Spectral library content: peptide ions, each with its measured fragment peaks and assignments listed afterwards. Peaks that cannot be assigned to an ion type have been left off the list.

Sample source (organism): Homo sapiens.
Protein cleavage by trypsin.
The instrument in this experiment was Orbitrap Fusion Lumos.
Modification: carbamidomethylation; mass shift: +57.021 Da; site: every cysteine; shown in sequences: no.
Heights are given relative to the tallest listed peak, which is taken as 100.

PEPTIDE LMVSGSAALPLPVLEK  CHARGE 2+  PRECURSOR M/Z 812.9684
<pre>
147.11=5 [y(1)]
183.15=5 [int(LP-CO)]
187.11=5 [int(VS)]
211.14=5 [int(LP)]
217.14=50 [a(2)]
245.13=56 [b(2)]
258.14=4 [y(2)-H2O]
276.16=6 [y(2)]
310.21=7 [int(LPV)]
344.20=5 [b(3)]
389.24=13 [y(3)]
407.26=8 [int(PLPV)]
439.25=10 [int(PVLE)]
520.35=8 [int(PLPVL)]
585.36=69 [y(5)]
649.39=7 [int(PLPVLE)]
717.36=6 [b(8)]
795.50=100 [y(7)]
908.58=29 [y(8)]
979.62=26 [y(9)]
1050.65=19 [y(10)]
1137.69=9 [y(11)]
1194.71=23 [y(12)]
1281.74=35 [y(13)]
1380.81=10 [y(14)]
</pre>
Match confidence: 99%